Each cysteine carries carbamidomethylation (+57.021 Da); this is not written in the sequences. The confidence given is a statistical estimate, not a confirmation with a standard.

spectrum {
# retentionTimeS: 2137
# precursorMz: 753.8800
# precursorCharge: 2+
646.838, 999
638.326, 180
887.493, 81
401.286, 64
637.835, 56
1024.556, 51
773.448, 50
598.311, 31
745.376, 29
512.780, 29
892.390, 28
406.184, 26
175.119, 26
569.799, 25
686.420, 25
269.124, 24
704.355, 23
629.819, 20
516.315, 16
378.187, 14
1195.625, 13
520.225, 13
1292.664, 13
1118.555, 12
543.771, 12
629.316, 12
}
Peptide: VDPGNHNSGIDLLR (high)
Mods: none; Theoretical neutral mass: 1505.7587 Da; Error: -8.8 ppm; Cleavages seen: 11 of 13; Source protein: Claudin domain-containing protein 1 (CLDND1, Q9NY35); Position in protein: 120-133; Order taken from the database: G9-I10
Explained peaks: y1 +R = 175.119, y3 +LL = 401.286, y4 +D = 516.315, y6 +GI = 686.420, y7 +S = 773.448, y8 +N = 887.493, y9 +H = 1024.556, y9 2+ = 512.780, y10 2+ +N = 569.799, y11 +G = 1195.625, y11 2+ = 598.311, y12 +P = 1292.664, y12 2+ = 646.838, y13 2+ +D = 704.355, y12-H2O 2+ = 637.835, y12-NH3 2+ = 638.326, precursor-NH3 2+ = 745.376, internal PGN = 269.124, internal PGNH = 406.184, internal PGNHN = 520.225

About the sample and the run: Sample origin: Homo sapiens. Fragmentation technique: HCD.